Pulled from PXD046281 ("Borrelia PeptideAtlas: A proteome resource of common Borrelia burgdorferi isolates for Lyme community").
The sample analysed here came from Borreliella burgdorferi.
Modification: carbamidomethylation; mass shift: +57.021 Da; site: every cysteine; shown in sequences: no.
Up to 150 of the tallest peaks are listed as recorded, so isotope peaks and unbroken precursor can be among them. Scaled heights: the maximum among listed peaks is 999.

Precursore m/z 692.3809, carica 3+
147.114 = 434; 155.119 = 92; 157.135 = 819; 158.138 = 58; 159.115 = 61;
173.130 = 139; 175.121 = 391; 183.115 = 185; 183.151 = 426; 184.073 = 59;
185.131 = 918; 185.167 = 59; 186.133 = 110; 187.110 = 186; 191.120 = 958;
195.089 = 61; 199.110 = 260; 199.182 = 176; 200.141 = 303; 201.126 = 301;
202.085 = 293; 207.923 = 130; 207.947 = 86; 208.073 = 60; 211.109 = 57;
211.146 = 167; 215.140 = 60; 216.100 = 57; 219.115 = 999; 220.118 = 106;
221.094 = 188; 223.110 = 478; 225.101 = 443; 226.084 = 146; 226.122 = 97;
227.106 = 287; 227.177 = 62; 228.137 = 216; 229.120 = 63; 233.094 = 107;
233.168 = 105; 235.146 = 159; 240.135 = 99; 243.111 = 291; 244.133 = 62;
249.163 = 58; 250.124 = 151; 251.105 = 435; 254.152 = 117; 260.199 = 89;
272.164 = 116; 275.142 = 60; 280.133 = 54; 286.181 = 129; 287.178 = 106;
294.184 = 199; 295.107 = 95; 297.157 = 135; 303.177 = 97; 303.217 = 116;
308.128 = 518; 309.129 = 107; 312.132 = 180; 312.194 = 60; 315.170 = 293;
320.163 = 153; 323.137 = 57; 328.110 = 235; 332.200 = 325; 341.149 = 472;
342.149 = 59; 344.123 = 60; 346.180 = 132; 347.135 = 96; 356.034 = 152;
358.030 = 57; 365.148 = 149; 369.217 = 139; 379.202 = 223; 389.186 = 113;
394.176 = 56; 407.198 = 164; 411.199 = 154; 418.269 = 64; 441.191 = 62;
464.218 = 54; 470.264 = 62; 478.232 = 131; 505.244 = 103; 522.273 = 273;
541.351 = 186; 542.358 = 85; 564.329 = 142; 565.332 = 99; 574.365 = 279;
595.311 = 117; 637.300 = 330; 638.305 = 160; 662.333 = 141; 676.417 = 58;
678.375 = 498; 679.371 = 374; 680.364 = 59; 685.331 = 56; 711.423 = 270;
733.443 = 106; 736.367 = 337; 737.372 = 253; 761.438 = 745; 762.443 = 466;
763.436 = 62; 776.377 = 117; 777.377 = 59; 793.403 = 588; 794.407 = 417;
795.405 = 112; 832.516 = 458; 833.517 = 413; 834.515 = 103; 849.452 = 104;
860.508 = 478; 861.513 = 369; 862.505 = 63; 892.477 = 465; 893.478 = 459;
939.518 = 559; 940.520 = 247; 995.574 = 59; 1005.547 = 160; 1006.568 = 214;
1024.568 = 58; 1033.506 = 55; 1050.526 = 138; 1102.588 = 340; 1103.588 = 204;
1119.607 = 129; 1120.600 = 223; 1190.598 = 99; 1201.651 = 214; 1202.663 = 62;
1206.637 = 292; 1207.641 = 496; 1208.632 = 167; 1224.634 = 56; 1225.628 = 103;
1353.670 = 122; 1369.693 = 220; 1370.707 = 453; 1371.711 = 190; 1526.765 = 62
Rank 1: AFLLNQSVVYPMHGVGTIK isolated at M+1
Confidence in the match: 55%
Other candidates: AFLLN[+0.9840]QSVVYPMHGVGTIK [25%]; AFLLNQ[+0.9840]SVVYPMHGVGTIK [10%]
Precursor neutral mass: 2074.121 Da (M+1 peak)
Peak labels, taking the likeliest candidate: 147.11 = y1, 191.12 = a2, 201.13 = y4-17^2, 219.12 = b2, 220.12 = b2 iso1, 254.15 = GTI-18 internal, 260.20 = y2, 272.16 = GTI internal, 286.18 = SVV internal, 297.16 = QSV-18 internal, 315.17 = QSV internal, 332.20 = b3, 418.27 = y4, 470.26 = y9^2, 574.37 = y6, 711.42 = y7, 939.52 = y9, 940.52 = y9 iso1, 1102.59 = y10, 1103.59 = y10 iso1, 1201.65 = y11, 1202.66 = y11 iso1